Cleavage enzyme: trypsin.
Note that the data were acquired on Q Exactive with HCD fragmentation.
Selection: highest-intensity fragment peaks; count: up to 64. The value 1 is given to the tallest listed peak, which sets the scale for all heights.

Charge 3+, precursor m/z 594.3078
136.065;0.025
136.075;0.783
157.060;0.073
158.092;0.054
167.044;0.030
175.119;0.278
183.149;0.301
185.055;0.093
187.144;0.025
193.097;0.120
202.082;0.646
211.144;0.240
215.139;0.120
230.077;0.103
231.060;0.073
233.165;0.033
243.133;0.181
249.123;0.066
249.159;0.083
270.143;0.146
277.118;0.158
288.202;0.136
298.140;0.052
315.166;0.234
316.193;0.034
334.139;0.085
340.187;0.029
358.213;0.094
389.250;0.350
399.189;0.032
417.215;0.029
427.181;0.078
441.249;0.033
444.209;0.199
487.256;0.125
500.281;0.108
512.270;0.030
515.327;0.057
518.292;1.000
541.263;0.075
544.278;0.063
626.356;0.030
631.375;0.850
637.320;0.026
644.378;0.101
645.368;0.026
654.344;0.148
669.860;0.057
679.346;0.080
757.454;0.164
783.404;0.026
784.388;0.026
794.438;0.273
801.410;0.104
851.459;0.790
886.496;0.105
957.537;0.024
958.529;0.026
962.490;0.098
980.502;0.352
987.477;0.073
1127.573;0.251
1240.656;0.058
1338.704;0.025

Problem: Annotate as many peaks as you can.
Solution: [(175.119, "y1 +R"), (288.202, "y2 +L"), (389.250, "y3 +T"), (518.292, "y4 +E"), (631.375, "y5 +I"), (316.193, "y5++"), (794.438, "y6 +Y"), (851.459, "y7 +G"), (980.502, "y8 +E"), (1127.573, "y9 +F"), (1240.656, "y10 +L"), (202.082, "b2 +SN"), (315.166, "b3 +L"), (444.209, "b4 +E"), (541.263, "b5 +P"), (654.344, "b6 +L"), (801.410, "b7 +F"), (987.477, "b9 +EG"), (158.092, "y1-NH3"), (500.281, "y4-H2O"), (962.490, "y8-H2O"), (185.055, "b2-NH3"), (298.140, "b3-NH3"), (427.181, "b4-NH3"), (637.320, "b6-NH3"), (783.404, "b7-H2O"), (784.388, "b7-NH3"), (183.149, "internal PL-CO"), (187.144, "internal TL-CO"), (211.144, "internal PL"), (215.139, "internal TL"), (243.133, "internal LE"), (249.123, "internal FE-CO"), (277.118, "internal FE"), (334.139, "internal FEG"), (340.187, "internal LEP"), (358.213, "internal PLF"), (487.256, "internal EPLF"), (544.278, "internal PLFEG"), (136.075, "immonium Y")]

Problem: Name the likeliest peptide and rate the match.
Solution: SNLEPLFEGYIETLR (confidence 99%)

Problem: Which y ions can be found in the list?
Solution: y1, y2, y3, y4, y5, y6, y7, y8, y9 and y10.

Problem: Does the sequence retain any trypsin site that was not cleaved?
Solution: None were missed.

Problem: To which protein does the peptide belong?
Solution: Keratin, type II cuticular Hb6 (KRT86, O43790), residues 149 to 163 (not unique: other genes encoding it, 1).